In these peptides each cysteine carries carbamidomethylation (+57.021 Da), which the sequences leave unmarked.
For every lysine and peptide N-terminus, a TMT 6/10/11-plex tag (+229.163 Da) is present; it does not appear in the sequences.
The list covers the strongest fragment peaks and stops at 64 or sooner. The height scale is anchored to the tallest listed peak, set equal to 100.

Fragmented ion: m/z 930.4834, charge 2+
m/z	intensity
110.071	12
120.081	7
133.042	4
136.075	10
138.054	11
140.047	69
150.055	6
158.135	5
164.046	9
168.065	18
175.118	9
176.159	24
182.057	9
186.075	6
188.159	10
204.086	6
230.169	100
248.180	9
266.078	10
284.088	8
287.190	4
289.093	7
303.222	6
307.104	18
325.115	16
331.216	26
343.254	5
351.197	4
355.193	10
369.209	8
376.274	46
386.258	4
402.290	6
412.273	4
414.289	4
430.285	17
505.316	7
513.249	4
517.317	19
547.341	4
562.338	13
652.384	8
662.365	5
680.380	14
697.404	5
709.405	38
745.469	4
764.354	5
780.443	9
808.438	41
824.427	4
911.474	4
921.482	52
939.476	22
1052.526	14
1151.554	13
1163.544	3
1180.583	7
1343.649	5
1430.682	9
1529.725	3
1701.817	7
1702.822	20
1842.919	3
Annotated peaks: y1 at 376.27 | y2 at 505.32 | y3 at 562.34 | y4 at 709.41 | y5 at 824.43 | y6 at 921.48 | y7 at 1052.53 | y8 at 1180.58 | y9 at 1343.65 | y10 at 1430.68 | b1 at 331.22 | b2 at 430.29 | b3 at 517.32 | b4 at 680.38 | b5 at 808.44 | b6 at 939.48 | b8 at 1151.55 | b2-H2O at 412.27 | b4-H2O at 662.37 | a1 at 303.22 | a2 at 402.29 | a4 at 652.38 | a5 at 780.44 | Imm-F at 120.08 | Imm-Y at 136.08 | cleaved tag at 230.17
Proposed sequence: TVSYQMPDFGEK 99%
Calculated monoisotopic mass: 1858.9541 Da | Explained intensity: 58% | Backbone bonds with an ion: 11 of 11 | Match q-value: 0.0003 | Organism: Nematostella vectensis | Order taken from the database: none

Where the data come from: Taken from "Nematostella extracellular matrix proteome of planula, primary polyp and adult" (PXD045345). The sample material stems from Nematostella vectensis. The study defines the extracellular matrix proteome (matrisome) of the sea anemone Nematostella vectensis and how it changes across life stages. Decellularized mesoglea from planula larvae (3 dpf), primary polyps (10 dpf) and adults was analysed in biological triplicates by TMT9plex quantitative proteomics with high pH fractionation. Sample conditions: material: decellularized mesoglea (extracellular matrix). Digested with trypsin. Instrument: Q Exactive.